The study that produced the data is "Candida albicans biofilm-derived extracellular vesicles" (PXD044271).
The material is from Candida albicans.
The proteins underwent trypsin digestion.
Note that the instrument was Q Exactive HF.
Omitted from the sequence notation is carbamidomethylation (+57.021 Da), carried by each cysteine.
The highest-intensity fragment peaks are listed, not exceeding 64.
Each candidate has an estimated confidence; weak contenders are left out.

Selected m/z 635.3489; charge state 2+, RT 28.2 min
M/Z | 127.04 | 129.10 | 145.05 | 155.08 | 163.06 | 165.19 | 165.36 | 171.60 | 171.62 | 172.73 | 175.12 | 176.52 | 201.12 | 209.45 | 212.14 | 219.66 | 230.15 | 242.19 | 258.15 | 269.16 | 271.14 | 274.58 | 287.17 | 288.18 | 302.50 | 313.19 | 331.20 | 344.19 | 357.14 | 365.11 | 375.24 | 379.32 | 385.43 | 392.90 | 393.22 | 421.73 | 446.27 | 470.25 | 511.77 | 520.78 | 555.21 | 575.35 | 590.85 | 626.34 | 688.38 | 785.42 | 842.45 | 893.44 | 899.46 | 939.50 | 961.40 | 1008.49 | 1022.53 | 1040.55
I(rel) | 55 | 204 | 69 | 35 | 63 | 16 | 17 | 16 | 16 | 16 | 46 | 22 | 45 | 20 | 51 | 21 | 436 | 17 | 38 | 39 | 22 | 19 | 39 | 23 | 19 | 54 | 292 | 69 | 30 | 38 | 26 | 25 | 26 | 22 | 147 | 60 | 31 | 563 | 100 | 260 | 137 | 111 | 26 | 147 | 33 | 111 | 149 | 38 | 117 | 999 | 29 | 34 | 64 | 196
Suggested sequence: TKTPGPGGQSALR
Assignment confidence: 99%
PTMs: none
Elemental formula: C53H92N18O18
Calculated monoisotopic mass: 1268.6837 Da
Cleavages seen: 7 of 12
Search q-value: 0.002
Source protein: Small ribosomal subunit protein uS11 (RPS14B, A0A1D8PDT3)
Residues: 86-98
Precursor neutral mass: 1268.683 Da
Residues whose order the peaks leave open: T1-K2, G7-Q9, S10-L12
Peak identities:
* 155.08 = int PG
* 175.12 = y1+
* 212.14 = b2-H2O+
* 230.15 = b2+
* 313.19 = b3-H2O+
* 331.20 = b3+
* 393.22 = y8++
* 421.73 = y9++
* 446.27 = y4+
* 470.25 = y10++
* 511.77 = y11-H2O++
* 520.78 = y11++
* 626.34 = prec-H2O++
* 688.38 = y7+
* 785.42 = y8+
* 842.45 = y9+
* 939.50 = y10+
* 1022.53 = y11-H2O+
* 1040.55 = y11+